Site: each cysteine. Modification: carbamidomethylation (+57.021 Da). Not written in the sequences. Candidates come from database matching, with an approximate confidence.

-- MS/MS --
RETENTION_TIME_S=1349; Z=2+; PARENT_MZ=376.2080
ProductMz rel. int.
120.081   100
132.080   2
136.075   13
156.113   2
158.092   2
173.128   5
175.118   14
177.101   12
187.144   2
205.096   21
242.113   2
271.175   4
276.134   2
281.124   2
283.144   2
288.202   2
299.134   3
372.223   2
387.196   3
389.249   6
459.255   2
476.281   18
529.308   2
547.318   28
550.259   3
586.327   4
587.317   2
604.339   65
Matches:
* FGASTIR (99%)
Modifications: none
Elemental formula: C33H54N10O10
Calculated monoisotopic mass: 750.4024 Da
Precursor mass error: -1.3 ppm
Protein: Endoplasmic reticulum mannosyl-oligosaccharide 1,2-alpha-mannosidase (MNS1, P32906)
Residues: 263-269
Taxon: Saccharomyces cerevisiae
Fragment assignments: Imm-F 120.081, y1-NH3 158.092, y1 175.118, a2 177.101, b2 205.096, y2-NH3 271.175, b3 276.134, y2 288.202, y3-NH3 372.223, y3 389.249, y4-NH3 459.255, y4 476.281, y5-H2O 529.308, y5 547.318, y6-H2O 586.327, y6-NH3 587.317, y6 604.339

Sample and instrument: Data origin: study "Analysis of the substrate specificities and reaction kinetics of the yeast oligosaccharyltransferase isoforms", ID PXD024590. The sample analysed here came from Saccharomyces cerevisiae. Digestion enzyme: trypsin. How were the spectra acquired? On Q Exactive, using HCD.